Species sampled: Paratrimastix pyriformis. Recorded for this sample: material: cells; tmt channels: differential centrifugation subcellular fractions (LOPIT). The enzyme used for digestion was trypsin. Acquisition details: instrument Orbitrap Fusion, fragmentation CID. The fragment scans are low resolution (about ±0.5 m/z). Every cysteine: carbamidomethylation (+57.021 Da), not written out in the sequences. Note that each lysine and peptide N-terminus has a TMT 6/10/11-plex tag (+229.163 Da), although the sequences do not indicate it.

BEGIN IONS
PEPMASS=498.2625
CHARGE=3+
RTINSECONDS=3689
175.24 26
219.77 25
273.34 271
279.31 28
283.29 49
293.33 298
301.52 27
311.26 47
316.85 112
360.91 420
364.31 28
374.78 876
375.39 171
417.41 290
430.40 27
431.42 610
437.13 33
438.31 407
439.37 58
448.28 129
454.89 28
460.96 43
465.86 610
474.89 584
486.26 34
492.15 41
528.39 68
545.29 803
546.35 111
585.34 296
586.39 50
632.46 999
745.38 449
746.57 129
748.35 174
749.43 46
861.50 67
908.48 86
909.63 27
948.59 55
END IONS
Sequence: AHFYISPGSER
Assignment confidence: 0.99
Modifications: only the fixed ones
Formula: C65[13C]4H102N17[15N]O19
Monoisotopic mass: 1491.7673 Da
Precursor error: -1.1 ppm
Matched intensity: 85%
Cleavages seen: 7 of 10
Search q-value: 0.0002
Measured neutral mass: 1491.766 Da
Annotation: 175.24 y1; 219.77 b2 2+; 273.34 y5 2+ or a1; 293.33 b3 2+; 316.85 y6 2+; 364.31 y7-H2O 2+; 374.78 b4 2+; 431.42 b5 2+; 438.31 b2; 439.37 b2 13C; 448.28 y4; 454.89 y8 2+; 465.86 b6-H2O 2+; 474.89 b6 2+; 528.39 y9 2+; 545.29 y5; 546.35 y5 13C; 585.34 b3; 632.46 y6; 745.38 y7; 746.57 y7 13C; 748.35 b4; 749.43 b4 13C; 861.50 b5; 908.48 y8; 909.63 y8 13C; 948.59 b6